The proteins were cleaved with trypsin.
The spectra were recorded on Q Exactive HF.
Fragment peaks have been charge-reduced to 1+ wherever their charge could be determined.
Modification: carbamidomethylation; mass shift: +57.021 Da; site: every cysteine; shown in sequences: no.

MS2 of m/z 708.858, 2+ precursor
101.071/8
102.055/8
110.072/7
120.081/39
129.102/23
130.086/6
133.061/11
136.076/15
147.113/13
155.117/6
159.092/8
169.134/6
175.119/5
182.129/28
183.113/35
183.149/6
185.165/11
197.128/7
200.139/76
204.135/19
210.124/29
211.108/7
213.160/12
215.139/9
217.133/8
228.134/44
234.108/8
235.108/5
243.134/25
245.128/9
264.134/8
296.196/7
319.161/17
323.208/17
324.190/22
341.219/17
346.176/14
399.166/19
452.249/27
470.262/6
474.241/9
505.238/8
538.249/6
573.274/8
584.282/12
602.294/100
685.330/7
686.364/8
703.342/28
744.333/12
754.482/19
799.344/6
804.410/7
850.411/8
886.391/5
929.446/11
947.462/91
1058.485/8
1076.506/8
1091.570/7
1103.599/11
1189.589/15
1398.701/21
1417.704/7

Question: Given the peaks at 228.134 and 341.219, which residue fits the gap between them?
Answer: Between the peaks lies a gap of 113.085, matching leucine or isoleucine (L/I), for which the residue mass is 113.084.

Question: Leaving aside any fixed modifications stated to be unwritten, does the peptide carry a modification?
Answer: Nope.

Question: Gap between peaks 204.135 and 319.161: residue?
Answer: The residue matching the gap of 115.026 is aspartate (D), residue mass 115.027.

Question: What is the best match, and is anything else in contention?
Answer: QVLEPFTPWDGK
P(correct): 99%
Runners-up: none in contention

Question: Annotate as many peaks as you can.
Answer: 101.07 -> a1 | 102.06 -> immonium E | 120.08 -> immonium F | 129.10 -> y1-18 | 130.09 -> y1-17 | 147.11 -> y1 | 159.09 -> immonium W | 185.17 -> internal-VL-28 | 200.14 -> a2 | 204.14 -> y2 | 210.12 -> b2-18 | 211.11 -> b2-17 | 213.16 -> internal-VL | 215.14 -> internal-LE-28 | 217.13 -> internal-PF-28 | 228.13 -> b2 | 243.13 -> internal-LE | 245.13 -> internal-PF | 319.16 -> y3 | 323.21 -> b3-18 | 324.19 -> b3-17 | 341.22 -> b3 | 346.18 -> internal-PFT | 399.17 -> internal-PWD | 452.25 -> b4-18 | 470.26 -> b4 | 505.24 -> y4 | 584.28 -> y5-18 | 602.29 -> y5 | 685.33 -> y6-18 | 703.34 -> y6 | 744.33 -> internal-PFTPWD | 850.41 -> y7 | 929.45 -> y8-18 | 947.46 -> y8 | 1076.51 -> y9 | 1189.59 -> y10

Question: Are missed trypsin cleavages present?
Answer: Missed sites: 0.

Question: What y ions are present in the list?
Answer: y1, y2, y3, y4, y5, y6, y7, y8, y9 and y10.

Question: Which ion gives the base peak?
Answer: The peak at m/z 602.294 is y5: the last 5 residues (PWDGK), charge 1+.

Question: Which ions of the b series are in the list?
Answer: b2, b3 and b4.